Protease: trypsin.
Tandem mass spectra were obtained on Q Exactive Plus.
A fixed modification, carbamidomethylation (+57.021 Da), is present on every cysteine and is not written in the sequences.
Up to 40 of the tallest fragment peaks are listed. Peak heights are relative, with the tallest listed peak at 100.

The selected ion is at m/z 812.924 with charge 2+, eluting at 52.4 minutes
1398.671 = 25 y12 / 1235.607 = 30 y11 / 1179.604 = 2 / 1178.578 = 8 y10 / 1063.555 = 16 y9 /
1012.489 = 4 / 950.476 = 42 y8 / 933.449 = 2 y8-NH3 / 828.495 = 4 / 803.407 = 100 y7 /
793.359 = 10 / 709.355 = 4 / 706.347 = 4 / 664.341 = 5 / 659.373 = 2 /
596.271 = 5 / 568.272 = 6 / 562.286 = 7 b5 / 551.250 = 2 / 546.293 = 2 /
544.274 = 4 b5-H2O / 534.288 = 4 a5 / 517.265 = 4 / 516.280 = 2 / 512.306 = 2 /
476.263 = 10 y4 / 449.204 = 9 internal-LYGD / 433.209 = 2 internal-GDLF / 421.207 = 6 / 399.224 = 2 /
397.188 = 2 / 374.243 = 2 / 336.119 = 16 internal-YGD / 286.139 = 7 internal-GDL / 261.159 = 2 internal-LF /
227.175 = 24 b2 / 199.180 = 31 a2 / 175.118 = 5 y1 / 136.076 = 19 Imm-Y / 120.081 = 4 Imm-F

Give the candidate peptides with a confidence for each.
LLYGDLFPTEGMIR
Match probability: 0.99
Could also be: none
Probably co-isolated: VLDALFPCVQGGTTAIPGAFGCGK, charge 3, m/z 812.74; its peaks: b4 399.224, b5 512.306, b6 659.373, y8 793.359